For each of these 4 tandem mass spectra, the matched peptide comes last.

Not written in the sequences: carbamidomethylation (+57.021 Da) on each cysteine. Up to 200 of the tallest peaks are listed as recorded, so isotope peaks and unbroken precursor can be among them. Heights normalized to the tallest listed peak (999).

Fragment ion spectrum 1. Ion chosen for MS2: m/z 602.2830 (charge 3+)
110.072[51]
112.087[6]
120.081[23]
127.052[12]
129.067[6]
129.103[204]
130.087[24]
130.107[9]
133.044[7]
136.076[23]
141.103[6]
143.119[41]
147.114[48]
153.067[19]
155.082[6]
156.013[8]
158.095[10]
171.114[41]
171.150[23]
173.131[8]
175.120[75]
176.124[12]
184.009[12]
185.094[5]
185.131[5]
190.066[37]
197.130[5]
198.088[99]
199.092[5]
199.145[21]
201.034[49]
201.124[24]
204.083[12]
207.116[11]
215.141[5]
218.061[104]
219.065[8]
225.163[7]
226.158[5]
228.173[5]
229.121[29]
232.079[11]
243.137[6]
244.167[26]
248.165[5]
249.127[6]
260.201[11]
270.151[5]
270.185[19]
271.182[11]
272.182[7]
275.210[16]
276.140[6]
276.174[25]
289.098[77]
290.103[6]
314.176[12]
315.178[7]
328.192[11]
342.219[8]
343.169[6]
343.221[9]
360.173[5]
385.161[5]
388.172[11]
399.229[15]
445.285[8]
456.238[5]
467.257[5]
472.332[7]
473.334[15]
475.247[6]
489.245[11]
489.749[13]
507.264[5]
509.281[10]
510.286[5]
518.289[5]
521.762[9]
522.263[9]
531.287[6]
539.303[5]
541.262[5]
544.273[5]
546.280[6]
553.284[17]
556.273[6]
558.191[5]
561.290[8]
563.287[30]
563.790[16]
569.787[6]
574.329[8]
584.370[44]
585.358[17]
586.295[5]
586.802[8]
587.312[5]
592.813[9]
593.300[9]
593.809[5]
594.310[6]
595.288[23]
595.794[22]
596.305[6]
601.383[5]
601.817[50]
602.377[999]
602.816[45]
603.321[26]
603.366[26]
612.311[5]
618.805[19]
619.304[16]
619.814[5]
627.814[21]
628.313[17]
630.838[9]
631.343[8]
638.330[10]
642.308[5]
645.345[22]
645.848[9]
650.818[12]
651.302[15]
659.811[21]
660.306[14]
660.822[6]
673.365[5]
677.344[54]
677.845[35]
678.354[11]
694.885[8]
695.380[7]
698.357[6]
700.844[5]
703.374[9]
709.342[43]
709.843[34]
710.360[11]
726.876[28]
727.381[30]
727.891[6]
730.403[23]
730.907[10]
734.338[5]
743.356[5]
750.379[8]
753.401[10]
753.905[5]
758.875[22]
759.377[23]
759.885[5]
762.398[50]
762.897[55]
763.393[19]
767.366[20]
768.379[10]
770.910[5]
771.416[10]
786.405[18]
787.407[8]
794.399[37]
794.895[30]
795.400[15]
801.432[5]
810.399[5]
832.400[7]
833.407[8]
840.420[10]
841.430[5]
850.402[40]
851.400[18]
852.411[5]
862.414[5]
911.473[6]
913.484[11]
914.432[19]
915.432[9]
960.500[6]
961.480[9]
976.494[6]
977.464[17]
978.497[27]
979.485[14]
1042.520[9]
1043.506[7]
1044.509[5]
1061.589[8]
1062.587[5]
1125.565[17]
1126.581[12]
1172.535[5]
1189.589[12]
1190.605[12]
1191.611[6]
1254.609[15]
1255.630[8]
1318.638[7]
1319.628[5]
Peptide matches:
1. GCAVVEFKM[+15.9949]EESM[+15.9949]KK (99%)
Labelled peaks: y1+ = 147.114; y2+ = 275.210; y4+ = 509.281; y5+ = 638.330; y6+ = 767.366; y8++ = 521.762; y9++ = 595.288; y10++ = 659.811; y11++ = 709.342; y12++ = 758.875; y13++ = 794.399; b2+ = 218.061; b3+ = 289.098; b4+ = 388.172; y1-H2O+ = 129.103; y1-NH3+ = 130.087; y7-CH4SO+ = 850.402; y8-CH4SO+ = 978.497; y9-CH4SO+ = 1125.565; y9-NH3+ = 1172.535; y9-CH4SO++ = 563.287; y10-CH4SO+ = 1254.609; y10-CH4SO++ = 627.814; y10-NH3++ = 651.302; y11-CH4SO++ = 677.344; y12-CH4SO++ = 726.876; y13-CH4SO++ = 762.398; a2+ = 190.066; a4+ = 360.173; int(AVV) = 270.185; int(VVE) = 328.192; int(AVVE) = 399.229; imm F = 120.081; imm C(cam) = 133.044; y1-H2O+ isotope = 130.107; b2+ isotope = 219.065; b3+ isotope = 290.103; y4+ isotope = 510.286; y8++ isotope = 522.263; y9-CH4SO++ isotope = 563.790; y9++ isotope = 595.794; y10-CH4SO++ isotope = 628.313; y11-CH4SO++ isotope = 677.845; y11++ isotope = 709.843; y12-CH4SO++ isotope = 727.381; y12++ isotope = 759.377; y12++ 2nd isotope = 759.885; y13-CH4SO++ isotope = 762.897; y13-CH4SO++ 2nd isotope = 763.393; y13++ isotope = 794.895; y13++ 2nd isotope = 795.400; y7-CH4SO+ isotope = 851.400; y7-CH4SO+ 2nd isotope = 852.411

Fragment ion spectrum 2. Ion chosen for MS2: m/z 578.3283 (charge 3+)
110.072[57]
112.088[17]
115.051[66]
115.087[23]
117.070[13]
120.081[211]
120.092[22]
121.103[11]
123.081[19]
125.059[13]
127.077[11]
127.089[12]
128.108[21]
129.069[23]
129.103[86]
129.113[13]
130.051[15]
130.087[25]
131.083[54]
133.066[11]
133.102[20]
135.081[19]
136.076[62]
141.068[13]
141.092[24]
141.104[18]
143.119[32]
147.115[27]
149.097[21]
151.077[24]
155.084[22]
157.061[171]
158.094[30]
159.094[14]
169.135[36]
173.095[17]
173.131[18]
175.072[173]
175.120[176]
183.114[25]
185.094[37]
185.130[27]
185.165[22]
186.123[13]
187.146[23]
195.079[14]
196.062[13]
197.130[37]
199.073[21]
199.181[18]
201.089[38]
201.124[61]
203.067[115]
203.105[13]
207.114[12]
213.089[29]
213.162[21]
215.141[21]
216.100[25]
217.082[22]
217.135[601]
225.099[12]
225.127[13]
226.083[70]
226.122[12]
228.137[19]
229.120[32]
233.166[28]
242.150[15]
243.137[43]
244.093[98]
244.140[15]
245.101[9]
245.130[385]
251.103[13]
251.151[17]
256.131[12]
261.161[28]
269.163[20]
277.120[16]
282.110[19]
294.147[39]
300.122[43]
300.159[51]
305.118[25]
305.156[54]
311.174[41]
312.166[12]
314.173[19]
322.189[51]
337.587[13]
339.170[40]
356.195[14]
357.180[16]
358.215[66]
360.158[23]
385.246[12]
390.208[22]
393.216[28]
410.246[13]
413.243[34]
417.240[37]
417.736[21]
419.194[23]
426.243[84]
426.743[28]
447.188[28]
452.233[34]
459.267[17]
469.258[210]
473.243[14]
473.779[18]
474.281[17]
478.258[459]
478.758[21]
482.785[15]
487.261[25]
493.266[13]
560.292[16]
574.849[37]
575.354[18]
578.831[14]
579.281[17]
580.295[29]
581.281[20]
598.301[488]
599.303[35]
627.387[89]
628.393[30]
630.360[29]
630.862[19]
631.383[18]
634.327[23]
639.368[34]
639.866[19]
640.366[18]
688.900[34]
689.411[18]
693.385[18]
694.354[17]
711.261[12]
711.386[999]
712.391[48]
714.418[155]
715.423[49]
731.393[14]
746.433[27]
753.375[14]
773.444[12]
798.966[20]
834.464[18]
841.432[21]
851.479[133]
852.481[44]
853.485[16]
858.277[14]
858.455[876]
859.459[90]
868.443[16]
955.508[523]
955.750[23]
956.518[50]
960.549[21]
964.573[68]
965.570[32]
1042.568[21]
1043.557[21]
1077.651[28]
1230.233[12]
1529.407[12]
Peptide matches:
1. ENIVEAIIHSPELIR (90%)
Labelled peaks: y1+ = 175.120; y5+ = 627.387; y6+ = 714.418; y7+ = 851.479; y7++ = 426.243; y8+ = 964.573; y8++ = 482.785; y9+ = 1077.651; y10++ = 574.849; y11++ = 639.368; y12++ = 688.900; b2+ = 244.093; b3+ = 357.180; y1-NH3+ = 158.094; y7-H2O++ = 417.240; y8-H2O++ = 473.779; y11-H2O++ = 630.360; b2-H2O+ = 226.083; b3-H2O+ = 339.170; a2+ = 216.100; imm H = 110.072; imm R-NH3 = 112.088; imm R = 129.113; y7++ isotope = 426.743; y8-H2O++ isotope = 474.281; y10++ isotope = 575.354; y5+ isotope = 628.393; y11-H2O++ isotope = 630.862; y11++ isotope = 639.866; y11++ 2nd isotope = 640.366; y6+ isotope = 715.423; y7+ isotope = 852.481; y7+ 2nd isotope = 853.485; y8+ isotope = 965.570

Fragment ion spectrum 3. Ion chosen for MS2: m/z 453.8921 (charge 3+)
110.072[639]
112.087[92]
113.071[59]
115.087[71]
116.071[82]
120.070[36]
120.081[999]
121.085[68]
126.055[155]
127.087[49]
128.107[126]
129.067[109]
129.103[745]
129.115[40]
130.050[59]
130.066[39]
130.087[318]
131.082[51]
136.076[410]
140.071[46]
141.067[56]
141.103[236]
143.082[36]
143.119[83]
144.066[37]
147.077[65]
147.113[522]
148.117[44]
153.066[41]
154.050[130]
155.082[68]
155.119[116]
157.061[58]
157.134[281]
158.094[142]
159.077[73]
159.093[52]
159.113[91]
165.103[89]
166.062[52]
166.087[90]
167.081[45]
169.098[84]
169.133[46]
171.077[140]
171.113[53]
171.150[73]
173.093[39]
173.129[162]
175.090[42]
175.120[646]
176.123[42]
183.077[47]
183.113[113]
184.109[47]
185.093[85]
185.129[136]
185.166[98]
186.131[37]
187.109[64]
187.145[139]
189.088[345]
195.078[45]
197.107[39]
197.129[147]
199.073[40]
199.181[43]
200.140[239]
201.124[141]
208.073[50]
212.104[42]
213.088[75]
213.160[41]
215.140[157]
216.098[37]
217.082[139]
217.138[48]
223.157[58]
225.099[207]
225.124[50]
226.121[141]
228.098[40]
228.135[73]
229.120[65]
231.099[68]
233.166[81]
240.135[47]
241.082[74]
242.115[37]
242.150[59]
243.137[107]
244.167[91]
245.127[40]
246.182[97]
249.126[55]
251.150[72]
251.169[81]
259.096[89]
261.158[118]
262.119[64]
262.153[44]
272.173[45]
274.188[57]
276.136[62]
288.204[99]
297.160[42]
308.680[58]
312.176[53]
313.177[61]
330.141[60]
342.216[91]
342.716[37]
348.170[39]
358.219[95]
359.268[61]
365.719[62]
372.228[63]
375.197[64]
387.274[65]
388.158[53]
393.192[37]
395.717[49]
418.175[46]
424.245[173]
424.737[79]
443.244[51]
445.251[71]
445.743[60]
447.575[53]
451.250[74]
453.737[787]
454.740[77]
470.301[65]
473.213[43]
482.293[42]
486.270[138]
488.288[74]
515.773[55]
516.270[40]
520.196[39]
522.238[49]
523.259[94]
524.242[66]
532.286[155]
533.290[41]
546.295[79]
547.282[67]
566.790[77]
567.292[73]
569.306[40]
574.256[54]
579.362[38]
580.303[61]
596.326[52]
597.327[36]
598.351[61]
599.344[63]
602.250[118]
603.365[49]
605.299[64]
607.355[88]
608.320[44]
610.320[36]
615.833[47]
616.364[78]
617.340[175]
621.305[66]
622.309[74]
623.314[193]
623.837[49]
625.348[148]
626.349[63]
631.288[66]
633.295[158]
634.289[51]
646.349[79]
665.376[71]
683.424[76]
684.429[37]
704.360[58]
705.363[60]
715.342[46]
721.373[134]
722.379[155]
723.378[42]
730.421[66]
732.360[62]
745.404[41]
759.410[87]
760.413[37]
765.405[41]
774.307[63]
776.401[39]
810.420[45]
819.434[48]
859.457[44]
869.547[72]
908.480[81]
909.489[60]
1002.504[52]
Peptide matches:
1. SEEEFIHINNK (99%)
Labelled peaks: y1+ = 147.113; y2+ = 261.158; y2++ = 131.082; y3+ = 375.197; y4+ = 488.288; y5+ = 625.348; y5++ = 313.177; b2+ = 217.082; y1-H2O+ = 129.103; y1-NH3+ = 130.087; y5-NH3+ = 608.320; b2-H2O+ = 199.073; a2+ = 189.088; imm H = 110.072; imm F = 120.081; imm F isotope = 121.085; y1+ isotope = 148.117; y5+ isotope = 626.349

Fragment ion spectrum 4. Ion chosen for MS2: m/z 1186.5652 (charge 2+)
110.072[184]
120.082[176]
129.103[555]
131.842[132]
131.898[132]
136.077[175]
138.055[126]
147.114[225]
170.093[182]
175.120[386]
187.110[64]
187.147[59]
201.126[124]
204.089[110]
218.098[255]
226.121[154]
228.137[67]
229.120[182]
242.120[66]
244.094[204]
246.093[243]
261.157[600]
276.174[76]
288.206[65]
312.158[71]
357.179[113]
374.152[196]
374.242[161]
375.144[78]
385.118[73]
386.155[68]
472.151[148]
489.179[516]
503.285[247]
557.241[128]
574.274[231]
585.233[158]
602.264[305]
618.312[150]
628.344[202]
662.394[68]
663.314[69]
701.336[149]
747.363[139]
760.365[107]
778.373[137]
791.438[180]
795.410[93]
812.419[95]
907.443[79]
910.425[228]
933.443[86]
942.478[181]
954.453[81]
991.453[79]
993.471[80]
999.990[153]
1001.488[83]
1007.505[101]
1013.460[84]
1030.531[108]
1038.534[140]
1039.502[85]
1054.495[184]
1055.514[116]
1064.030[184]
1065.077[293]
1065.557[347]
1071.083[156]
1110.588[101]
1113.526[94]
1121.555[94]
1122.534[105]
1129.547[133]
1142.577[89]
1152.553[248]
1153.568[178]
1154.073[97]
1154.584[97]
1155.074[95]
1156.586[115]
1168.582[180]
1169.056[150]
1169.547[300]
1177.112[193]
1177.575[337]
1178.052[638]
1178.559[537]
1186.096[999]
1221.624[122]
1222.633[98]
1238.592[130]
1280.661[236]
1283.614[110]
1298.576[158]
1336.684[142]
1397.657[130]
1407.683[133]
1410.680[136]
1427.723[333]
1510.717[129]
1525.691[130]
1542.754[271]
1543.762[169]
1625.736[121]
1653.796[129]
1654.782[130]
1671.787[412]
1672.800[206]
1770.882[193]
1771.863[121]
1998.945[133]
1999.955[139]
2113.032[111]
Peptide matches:
1. NMQDLVEDFKNKYEDEINK (99%)
Labelled peaks: y1+ = 147.114; y2+ = 261.157; y3+ = 374.242; y4+ = 503.285; y5+ = 618.312; y6+ = 747.363; y7+ = 910.425; y8+ = 1038.534; y9+ = 1152.553; y10+ = 1280.661; y11+ = 1427.723; y12+ = 1542.754; y13+ = 1671.787; y14+ = 1770.882; y15++ = 942.478; y16+ = 1998.945; y16++ = 999.990; y17++ = 1064.030; y18++ = 1129.547; b2+ = 246.093; b3+ = 374.152; b4+ = 489.179; b5+ = 602.264; b6+ = 701.336; b18++ = 1113.526; y1-H2O+ = 129.103; y11-NH3+ = 1410.680; y13-H2O+ = 1653.796; y17-NH3++ = 1055.514; b4-NH3+ = 472.151; b5-NH3+ = 585.233; b16-NH3++ = 991.453; a2+ = 218.098; p-H2O++ = 1177.575; p-NH3++ = 1178.052; int(DL-CO) = 201.126; int(IN) = 228.137; int(DL) = 229.120; int(QD) = 244.094; int(FK) = 276.174; int(QDL) = 357.179; imm F = 120.082; imm Y = 136.077; p-NH3++ isotope = 1178.559; y12+ isotope = 1543.762; y13+ isotope = 1672.800; y16+ isotope = 1999.955

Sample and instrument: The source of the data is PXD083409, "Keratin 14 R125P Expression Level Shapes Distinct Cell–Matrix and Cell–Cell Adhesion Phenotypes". In terms of species, the sample is from Homo sapiens. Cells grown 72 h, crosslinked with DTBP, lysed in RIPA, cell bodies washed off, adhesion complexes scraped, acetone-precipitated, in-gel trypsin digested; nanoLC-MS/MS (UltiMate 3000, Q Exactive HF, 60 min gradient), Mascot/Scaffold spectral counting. Sample details: material: integrin adhesion complexes from keratinocytes; time: 72 h culture; extract: DTBP-crosslinked integrin adhesion complex isolation, in-gel trypsin digestion. Protease for the digest: trypsin. Instrument | Q Exactive HF.